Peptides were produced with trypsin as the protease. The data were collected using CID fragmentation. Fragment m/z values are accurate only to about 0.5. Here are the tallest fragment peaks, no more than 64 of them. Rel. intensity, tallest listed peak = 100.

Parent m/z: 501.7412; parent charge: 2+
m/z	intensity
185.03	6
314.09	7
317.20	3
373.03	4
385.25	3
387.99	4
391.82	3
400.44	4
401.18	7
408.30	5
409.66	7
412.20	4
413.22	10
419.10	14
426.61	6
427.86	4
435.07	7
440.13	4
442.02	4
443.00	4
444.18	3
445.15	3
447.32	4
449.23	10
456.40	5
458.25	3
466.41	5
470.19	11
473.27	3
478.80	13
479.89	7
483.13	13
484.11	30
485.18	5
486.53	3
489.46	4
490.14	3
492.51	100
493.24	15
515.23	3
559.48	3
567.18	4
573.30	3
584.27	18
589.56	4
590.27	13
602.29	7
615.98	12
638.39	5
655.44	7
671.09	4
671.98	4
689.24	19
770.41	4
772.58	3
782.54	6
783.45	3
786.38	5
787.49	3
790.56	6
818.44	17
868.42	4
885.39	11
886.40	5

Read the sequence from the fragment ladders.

Precursor neutral mass is 1001.468 Da (m/z 501.7412, charge state 2+).

Series: y; read from: C-terminus; start: water plus a proton (19.018):
y? 419.10: +400.08 = a gap that this step does not resolve
y? 590.27: +171.17 = a gap consistent with G + N
y? 689.24: +98.97 = V
y? 818.44: +129.20 = E
Beyond the last y ion, up to the whole peptide (MH+): 184.04 = a gap consistent with A + L/I, or P + S

The b series is read from the N-terminus and starts from a proton (1.007):
b2 185.03: +184.02 = a gap consistent with A + L/I, or P + S
b3 314.09: +129.06 = E
b4 413.22: +99.13 = V
b5 470.19: +56.97 = G
b6 584.27: +114.08 = N
b7 655.44: +71.17 = A
b8 770.41: +114.97 = D
b9 885.39: +114.98 = D
From the last b ion to the whole peptide (MH+ - H2O): 99.07 = V

From these steps alone: [184.02]EVGNADDV.

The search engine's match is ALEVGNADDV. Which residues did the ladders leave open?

184.02 Da is AL, whose residues add up to 184.121.
The peptide's calculated mass is 1001.467 Da.

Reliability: 99%
Identified fragments:
b2 185.03
b3 314.09
a4 385.25
y4-H2O 401.18
b4 413.22
y4 419.10
b5 470.19
parent-H2O++ 492.51
y5-H2O 515.23
b6-NH3 567.18
b6 584.27
y6 590.27
b7 655.44
y7 689.24
b8 770.41
y8 818.44
b9-NH3 868.42
b9 885.39
b9 isotope 886.40